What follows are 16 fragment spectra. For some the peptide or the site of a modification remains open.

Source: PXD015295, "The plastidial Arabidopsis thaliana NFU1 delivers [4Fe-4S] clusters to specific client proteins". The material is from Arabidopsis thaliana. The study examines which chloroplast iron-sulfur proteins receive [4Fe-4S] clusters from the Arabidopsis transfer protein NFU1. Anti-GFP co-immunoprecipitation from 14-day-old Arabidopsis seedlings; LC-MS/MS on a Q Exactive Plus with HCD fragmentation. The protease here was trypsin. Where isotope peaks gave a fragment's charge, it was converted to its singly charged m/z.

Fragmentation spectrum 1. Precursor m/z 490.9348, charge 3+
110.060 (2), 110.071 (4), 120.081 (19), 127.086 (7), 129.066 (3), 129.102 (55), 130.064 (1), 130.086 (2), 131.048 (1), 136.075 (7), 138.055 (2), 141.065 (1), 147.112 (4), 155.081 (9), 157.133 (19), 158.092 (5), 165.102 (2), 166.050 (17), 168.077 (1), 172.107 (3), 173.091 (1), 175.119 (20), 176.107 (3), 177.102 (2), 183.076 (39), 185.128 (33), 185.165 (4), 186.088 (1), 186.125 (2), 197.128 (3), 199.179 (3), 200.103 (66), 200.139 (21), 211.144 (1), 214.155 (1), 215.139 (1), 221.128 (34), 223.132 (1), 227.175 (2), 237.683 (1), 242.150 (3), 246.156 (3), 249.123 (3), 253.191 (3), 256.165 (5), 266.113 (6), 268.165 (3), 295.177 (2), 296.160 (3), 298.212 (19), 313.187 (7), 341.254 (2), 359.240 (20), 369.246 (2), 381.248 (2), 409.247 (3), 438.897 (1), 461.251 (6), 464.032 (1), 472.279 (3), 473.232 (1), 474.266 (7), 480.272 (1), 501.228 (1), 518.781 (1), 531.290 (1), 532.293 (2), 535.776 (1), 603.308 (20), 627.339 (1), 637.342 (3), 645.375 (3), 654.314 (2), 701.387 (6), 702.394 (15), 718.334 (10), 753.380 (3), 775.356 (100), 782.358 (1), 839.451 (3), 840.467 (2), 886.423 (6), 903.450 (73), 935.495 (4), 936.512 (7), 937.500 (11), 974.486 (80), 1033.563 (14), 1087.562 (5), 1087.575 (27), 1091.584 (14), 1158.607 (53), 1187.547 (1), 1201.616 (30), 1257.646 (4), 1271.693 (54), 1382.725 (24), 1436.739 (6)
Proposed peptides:
#1 AQLALAKGDEDLAR: 99%
PTMs: none
Formula: C62H107N19O22
Monoisotopic mass: 1469.7838 Da
Assigned peaks: 175.12 [y1]; 246.16 [y2]; 359.24 [y3]; 474.27 [y4]; 603.31 [y5]; 718.33 [y6]; 775.36 [y7]; 903.45 [y8]; 974.49 [y9]; 1087.58 [y10]; 1158.61 [y11]; 1271.69 [y12]; 200.10 [b2]; 313.19 [b3]; 158.09 [y1-NH3]; 886.42 [y8-NH3]; 535.78 [y10-NH3²⁺]; 627.34 [y12-H2O²⁺]; 1382.73 [y13-NH3]; 183.08 [b2-NH3]; 295.18 [b3-H2O]; 296.16 [b3-NH3]; 172.11 [a2]; 157.13 [internal LA-CO]; 185.13 [internal LA]; 186.13 [internal KG]; 200.14 [internal AK]; 214.16 [internal QL-CO]; 242.15 [internal QL]; 256.17 [internal ALA]; 298.21 [internal LAL]; 369.25 [internal LALA]

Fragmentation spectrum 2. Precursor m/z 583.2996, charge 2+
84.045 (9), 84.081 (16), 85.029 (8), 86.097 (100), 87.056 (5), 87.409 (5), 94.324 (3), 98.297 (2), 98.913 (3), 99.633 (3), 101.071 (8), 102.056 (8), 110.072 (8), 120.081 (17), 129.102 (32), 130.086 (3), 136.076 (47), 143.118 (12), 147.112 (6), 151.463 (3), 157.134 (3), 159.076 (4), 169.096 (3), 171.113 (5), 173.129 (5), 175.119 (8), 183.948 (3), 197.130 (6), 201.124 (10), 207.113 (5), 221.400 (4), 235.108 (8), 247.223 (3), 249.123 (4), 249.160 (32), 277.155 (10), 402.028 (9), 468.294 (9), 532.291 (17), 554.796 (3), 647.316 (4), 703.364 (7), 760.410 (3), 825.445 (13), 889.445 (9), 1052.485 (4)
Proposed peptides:
#1 IYEIDPM(+15.99)LR: 99%
PTMs: oxidation on M7
Formula: C52H84N12O16S
Monoisotopic mass: 1164.5849 Da
Assigned peaks: 175.12 [y1]; 532.29 [y4]; 647.32 [y5]; 889.45 [y7]; 277.16 [b2]; 468.29 [y4-CH4SO]; 825.45 [y7-CH4SO]; 249.16 [a2]; 84.05 [Imm-E-H2O]; 86.10 [Imm-L/I]; 102.06 [Imm-E]; 136.08 [Imm-Y]

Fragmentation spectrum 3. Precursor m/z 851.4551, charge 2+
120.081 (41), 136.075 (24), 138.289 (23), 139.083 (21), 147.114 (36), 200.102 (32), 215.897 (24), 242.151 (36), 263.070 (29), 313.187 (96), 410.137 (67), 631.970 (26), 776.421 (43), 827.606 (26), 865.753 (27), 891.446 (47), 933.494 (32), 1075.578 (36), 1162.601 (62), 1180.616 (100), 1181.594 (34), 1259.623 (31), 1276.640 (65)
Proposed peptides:
#1 IAQLNSAIDDVSSQLK: 90%
PTMs: none
Formula: C72H124N20O27
Monoisotopic mass: 1700.8945 Da
Assigned peaks: 147.11 [y1]; 776.42 [y7]; 891.45 [y8]; 1075.58 [y10]; 1162.60 [y11]; 1276.64 [y12]; 313.19 [b3]; 1259.62 [y12-NH3]; 242.15 [internal QL]

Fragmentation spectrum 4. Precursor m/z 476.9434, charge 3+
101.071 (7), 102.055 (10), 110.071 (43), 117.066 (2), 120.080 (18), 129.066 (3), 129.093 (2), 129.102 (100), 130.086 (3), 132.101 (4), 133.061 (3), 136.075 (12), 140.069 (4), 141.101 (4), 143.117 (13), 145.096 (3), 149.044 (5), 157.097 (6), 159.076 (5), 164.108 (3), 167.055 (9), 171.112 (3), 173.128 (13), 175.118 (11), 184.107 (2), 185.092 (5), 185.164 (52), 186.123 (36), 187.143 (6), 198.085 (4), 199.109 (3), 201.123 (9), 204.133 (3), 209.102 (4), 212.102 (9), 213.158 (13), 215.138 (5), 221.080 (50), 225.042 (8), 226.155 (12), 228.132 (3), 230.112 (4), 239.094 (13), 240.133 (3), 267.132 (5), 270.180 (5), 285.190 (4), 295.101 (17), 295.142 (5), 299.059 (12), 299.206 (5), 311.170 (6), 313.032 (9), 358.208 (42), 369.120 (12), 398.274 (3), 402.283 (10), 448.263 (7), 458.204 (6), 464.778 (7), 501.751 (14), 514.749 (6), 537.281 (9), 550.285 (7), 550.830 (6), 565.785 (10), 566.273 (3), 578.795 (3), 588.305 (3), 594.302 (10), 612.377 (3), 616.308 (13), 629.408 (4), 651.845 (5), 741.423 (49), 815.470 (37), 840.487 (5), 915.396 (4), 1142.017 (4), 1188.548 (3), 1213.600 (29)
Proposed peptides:
#1 QTVATLGENIKVR: 99%
PTMs: none
Formula: C61H109N19O20
Monoisotopic mass: 1427.8096 Da
Assigned peaks: 175.12 [y1]; 402.28 [y3]; 629.41 [y5]; 815.47 [y7]; 464.78 [y8²⁺]; 230.11 [b2]; 612.38 [y5-NH3]; 741.42 [y6-NH3]; 212.10 [b2-H2O]; 311.17 [b3-H2O]; 101.07 [a1]; 102.06 [Imm-E]

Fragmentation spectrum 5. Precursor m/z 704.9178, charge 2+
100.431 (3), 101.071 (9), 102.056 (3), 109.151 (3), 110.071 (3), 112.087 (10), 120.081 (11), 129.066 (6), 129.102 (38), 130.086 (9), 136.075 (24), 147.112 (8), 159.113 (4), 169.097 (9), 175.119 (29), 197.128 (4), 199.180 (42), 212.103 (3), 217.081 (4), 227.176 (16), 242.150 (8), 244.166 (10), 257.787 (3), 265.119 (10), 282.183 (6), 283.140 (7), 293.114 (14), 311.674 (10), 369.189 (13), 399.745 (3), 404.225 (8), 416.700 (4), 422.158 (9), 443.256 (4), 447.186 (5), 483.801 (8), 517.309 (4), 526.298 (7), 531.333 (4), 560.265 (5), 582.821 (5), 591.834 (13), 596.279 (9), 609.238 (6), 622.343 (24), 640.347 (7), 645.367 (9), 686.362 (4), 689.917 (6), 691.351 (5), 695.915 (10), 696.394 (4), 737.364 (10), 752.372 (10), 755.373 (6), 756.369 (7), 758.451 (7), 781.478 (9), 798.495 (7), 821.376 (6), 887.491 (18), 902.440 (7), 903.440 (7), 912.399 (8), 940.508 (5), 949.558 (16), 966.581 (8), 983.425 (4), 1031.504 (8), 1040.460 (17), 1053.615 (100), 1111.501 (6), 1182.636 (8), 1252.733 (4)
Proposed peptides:
#1 LIESPAPGIISRR: 99%
PTMs: none
Formula: C62H109N19O18
Monoisotopic mass: 1407.8198 Da
Species: Arabidopsis thaliana
Assigned peaks: 175.12 [y1]; 531.33 [y4]; 798.50 [y7]; 399.75 [y7²⁺]; 966.58 [y9]; 483.80 [y9²⁺]; 1053.62 [y10]; 591.83 [y11²⁺]; 227.18 [b2]; 443.26 [b4]; 781.48 [y7-NH3]; 949.56 [y9-NH3]; 582.82 [y11-H2O²⁺]; 199.18 [a2]; 695.92 [prec-H2O²⁺]; 696.39 [prec-NH3²⁺]; 102.06 [Imm-E]; 112.09 [Imm-R-NH3]

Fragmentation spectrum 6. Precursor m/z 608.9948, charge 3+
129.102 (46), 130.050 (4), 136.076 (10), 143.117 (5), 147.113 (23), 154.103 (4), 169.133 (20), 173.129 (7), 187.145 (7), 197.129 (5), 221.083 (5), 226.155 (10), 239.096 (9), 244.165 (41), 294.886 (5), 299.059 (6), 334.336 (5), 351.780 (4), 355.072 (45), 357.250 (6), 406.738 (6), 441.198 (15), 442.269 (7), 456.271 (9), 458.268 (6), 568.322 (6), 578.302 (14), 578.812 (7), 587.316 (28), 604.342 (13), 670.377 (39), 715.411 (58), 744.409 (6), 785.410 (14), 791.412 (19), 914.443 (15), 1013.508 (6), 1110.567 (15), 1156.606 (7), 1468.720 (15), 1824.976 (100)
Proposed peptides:
#1 SRTIEKPVEDPSELPK: 99%
PTMs: none
Formula: C79H133N21O28
Monoisotopic mass: 1823.9629 Da
Assigned peaks: 147.11 [y1]; 244.17 [y2]; 357.25 [y3]; 670.38 [y6]; 785.41 [y7]; 914.44 [y8]; 1013.51 [y9]; 1110.57 [y10]; 458.27 [b4]; 587.32 [b5]; 715.41 [b6]; 406.74 [b7²⁺]; 456.27 [b8²⁺]; 578.30 [b10²⁺]; 1468.72 [b13]; 791.41 [b14²⁺]; 129.10 [y1-H2O]; 226.16 [y2-H2O]; 1824.98 [prec]; 169.13 [internal PV-CO]; 197.13 [internal PV]; 441.20 [internal PVED]

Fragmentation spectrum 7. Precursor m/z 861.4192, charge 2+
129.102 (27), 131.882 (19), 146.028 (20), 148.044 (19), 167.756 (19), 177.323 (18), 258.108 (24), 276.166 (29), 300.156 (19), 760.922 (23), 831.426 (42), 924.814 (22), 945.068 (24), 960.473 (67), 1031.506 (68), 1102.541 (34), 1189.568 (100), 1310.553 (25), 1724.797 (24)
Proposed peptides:
#1 VSSTSASAAEGDAAAAVTR: 90%
PTMs: none
Formula: C68H116N22O30
Monoisotopic mass: 1720.8228 Da
Assigned peaks: 276.17 [y2]; 831.43 [y9]; 960.47 [y10]; 1031.51 [y11]; 1102.54 [y12]; 1189.57 [y13]; 258.11 [internal AEG]

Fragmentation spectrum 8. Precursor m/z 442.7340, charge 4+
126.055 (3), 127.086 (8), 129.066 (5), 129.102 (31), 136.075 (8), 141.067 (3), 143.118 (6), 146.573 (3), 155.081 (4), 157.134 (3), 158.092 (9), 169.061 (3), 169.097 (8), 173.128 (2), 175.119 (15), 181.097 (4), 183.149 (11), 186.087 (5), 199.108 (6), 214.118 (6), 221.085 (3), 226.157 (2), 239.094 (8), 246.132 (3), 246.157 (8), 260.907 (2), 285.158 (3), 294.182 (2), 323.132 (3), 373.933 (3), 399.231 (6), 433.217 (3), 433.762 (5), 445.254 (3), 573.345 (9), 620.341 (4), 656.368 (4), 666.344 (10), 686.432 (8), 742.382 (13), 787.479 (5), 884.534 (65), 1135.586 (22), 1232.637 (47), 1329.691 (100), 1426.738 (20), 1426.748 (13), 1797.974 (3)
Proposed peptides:
#1 VNAGPPPPKREESFSR: 90%
PTMs: none
Formula: C77H122N24O24
Monoisotopic mass: 1766.9064 Da
Assigned peaks: 175.12 [y1]; 1135.59 [y9]; 1232.64 [y10]; 1329.69 [y11]; 1426.75 [y12]; 742.38 [y13²⁺]; 214.12 [b2]; 285.16 [b3]; 158.09 [y1-NH3]; 127.09 [internal GP-CO]; 129.07 [internal AG]; 155.08 [internal GP]; 186.09 [internal NA]; 226.16 [internal PK]

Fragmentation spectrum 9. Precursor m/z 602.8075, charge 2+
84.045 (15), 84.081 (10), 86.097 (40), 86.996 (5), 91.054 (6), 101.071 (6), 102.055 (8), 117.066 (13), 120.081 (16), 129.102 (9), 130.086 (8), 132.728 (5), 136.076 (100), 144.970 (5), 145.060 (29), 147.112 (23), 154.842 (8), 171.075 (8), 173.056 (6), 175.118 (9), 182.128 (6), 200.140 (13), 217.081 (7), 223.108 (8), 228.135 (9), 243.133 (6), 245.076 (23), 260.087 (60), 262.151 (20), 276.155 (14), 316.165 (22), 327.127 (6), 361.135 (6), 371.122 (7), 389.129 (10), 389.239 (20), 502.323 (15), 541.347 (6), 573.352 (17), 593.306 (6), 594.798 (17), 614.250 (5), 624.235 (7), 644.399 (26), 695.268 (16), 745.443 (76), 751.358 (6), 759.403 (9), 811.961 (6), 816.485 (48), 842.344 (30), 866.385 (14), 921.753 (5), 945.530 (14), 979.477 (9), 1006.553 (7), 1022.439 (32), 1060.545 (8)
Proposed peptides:
#1 SGDEATAALLEK: 99%
PTMs: none
Formula: C50H85N13O21
Monoisotopic mass: 1203.5983 Da
Assigned peaks: 147.11 [y1]; 276.16 [y2]; 389.24 [y3]; 502.32 [y4]; 573.35 [y5]; 644.40 [y6]; 745.44 [y7]; 816.49 [y8]; 945.53 [y9]; 1060.55 [y10]; 145.06 [b2]; 260.09 [b3]; 389.13 [b4]; 129.10 [y1-H2O]; 130.09 [y1-NH3]; 371.12 [b4-H2O]; 117.07 [a2]; 361.14 [a4]; 173.06 [internal GD]; 217.08 [internal DE-CO]; 243.13 [internal LE]; 245.08 [internal DE]; 84.05 [Imm-E-H2O]; 84.08 [Imm-K-NH3]; 86.10 [Imm-L/I]; 102.06 [Imm-E]

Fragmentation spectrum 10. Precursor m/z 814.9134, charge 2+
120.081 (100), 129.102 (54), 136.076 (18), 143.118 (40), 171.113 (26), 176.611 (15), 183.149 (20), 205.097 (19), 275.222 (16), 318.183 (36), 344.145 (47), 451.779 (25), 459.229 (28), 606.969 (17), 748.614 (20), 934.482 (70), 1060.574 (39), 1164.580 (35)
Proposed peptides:
#1 FGLFTEPDVFVETK: 90%
PTMs: none
Formula: C78H113N15O23
Monoisotopic mass: 1627.8134 Da
Assigned peaks: 934.48 [y8]; 1164.58 [y10]; 205.10 [b2]; 318.18 [b3]; 129.10 [y1-H2O]; 459.23 [y8-NH3²⁺]; 143.12 [internal GL-CO]; 171.11 [internal GL]; 120.08 [Imm-F]

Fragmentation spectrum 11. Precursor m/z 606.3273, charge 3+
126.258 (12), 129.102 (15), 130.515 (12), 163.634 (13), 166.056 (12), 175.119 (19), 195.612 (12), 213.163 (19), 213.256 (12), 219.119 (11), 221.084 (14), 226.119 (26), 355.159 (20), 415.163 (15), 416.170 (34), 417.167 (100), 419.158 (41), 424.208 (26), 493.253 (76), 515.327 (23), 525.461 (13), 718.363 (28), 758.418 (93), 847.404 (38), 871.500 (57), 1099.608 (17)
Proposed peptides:
#1 KKGTVVELDEEVTVDR: 90%
PTMs: none
Formula: C77H133N21O29
Monoisotopic mass: 1815.9578 Da
Species: Arabidopsis thaliana
Assigned peaks: 175.12 [y1]; 718.36 [y6]; 847.40 [y7]; 424.21 [y7²⁺]; 129.10 [b2²⁺]; 1099.61 [b10]

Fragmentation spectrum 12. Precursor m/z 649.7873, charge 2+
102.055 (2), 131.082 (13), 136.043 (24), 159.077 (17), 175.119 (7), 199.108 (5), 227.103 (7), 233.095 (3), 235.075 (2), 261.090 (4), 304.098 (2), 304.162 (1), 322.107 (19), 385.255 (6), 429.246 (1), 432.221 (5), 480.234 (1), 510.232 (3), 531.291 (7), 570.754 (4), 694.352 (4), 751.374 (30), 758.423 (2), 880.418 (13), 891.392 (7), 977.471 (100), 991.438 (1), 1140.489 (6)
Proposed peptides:
#1 TGESFC(+57.02)EALER: 90%
PTMs: carbamidomethylation on C6
Formula: C53H83N15O21S
Monoisotopic mass: 1297.5609 Da
Species: Arabidopsis thaliana
Assigned peaks: 175.12 [y1]; 304.16 [y2]; 570.75 [y9²⁺]; 159.08 [b2]; 131.08 [a2]; 102.06 [Imm-E]

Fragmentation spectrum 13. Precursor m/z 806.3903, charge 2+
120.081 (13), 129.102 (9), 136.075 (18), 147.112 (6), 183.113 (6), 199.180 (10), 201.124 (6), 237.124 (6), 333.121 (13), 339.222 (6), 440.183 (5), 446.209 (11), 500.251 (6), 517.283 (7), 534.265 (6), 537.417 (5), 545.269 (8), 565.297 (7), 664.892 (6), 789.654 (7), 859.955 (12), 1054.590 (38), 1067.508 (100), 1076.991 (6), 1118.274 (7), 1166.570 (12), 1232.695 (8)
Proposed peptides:
#1 LGQM(+15.99)VPEFEEAAFK: 90%
PTMs: oxidation on M4
Formula: C73H110N16O23S
Monoisotopic mass: 1610.7650 Da
Assigned peaks: 147.11 [y1]; 565.30 [y5]; 1067.51 [y9]; 534.27 [y9²⁺]; 1166.57 [y10]; 446.21 [b4]; 545.27 [b5]; 129.10 [y1-H2O]; 517.28 [a5]; 333.12 [internal GQM(+15.99)]; 120.08 [Imm-F]

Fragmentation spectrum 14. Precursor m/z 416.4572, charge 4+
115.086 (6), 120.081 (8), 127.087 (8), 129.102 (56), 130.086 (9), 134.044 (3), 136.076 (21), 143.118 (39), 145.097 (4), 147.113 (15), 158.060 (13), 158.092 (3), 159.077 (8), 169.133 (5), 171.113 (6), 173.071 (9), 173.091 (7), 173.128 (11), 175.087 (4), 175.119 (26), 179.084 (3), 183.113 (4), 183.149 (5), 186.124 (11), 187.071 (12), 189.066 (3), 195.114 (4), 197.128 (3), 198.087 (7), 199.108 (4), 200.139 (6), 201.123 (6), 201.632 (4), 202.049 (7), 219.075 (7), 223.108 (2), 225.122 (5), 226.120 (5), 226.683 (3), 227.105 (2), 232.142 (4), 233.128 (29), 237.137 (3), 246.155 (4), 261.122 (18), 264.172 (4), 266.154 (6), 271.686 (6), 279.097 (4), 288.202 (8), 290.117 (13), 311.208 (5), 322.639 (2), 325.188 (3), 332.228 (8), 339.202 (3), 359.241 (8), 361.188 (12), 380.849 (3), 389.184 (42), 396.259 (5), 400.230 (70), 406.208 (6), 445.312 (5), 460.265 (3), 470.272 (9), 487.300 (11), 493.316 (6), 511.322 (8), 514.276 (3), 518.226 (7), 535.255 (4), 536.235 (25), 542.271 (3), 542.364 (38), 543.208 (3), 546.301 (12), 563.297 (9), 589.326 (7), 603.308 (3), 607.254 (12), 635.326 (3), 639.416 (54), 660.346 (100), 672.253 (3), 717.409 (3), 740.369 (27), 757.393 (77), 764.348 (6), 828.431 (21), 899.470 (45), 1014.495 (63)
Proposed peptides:
#1 KYDEIDAAPEERAR: 99%
PTMs: none
Formula: C70H111N21O26
Monoisotopic mass: 1661.8009 Da
Assigned peaks: 175.12 [y1]; 246.16 [y2]; 201.63 [y3²⁺]; 266.15 [y4²⁺]; 660.35 [y5]; 757.39 [y6]; 828.43 [y7]; 899.47 [y8]; 1014.50 [y9]; 536.24 [b4]; 764.35 [b6]; 158.09 [y1-NH3]; 514.28 [y4-NH3]; 740.37 [y6-NH3]; 406.21 [y7-NH3²⁺]; 389.18 [b3-H2O]; 518.23 [b4-H2O]; 264.17 [a2]; 159.08 [internal DA-CO]; 187.07 [internal DA]; 199.11 [internal PE-CO]; 227.11 [internal PE]; 279.10 [internal YD]; 136.08 [Imm-Y]

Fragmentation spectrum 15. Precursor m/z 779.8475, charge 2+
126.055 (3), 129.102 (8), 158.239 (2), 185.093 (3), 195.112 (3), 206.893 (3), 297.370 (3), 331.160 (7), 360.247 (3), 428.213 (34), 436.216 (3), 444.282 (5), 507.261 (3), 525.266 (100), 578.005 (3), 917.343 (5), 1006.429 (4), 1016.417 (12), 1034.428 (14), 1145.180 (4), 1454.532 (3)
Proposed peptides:
#1 DKSDSDDATVPPPSGA: 60%
Assigned peaks: 428.21 [y5]; 525.27 [y6]; 331.16 [b3]; 1034.43 [b10]; 507.26 [y6-H2O]; 917.34 [b9-H2O]; 1016.42 [b10-H2O]; 1006.43 [a10]; 185.09 [internal PS]; 195.11 [internal PP]; 436.22 [internal PPPSG]

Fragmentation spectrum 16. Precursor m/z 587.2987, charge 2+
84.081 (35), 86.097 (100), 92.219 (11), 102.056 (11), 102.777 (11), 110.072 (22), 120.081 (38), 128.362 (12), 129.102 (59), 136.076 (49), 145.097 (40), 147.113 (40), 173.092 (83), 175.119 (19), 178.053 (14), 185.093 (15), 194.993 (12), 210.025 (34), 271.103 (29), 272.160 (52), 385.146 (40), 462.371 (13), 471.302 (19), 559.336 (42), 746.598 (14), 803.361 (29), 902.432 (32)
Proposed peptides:
#1 TAVVYALANHD: 99%
PTMs: none
Formula: C52H80N14O17
Monoisotopic mass: 1172.5826 Da
Assigned peaks: 271.10 [y2]; 385.15 [y3]; 803.36 [y7]; 902.43 [y8]; 173.09 [b2]; 272.16 [b3]; 145.10 [a2]; 86.10 [Imm-L/I]; 110.07 [Imm-H]; 136.08 [Imm-Y]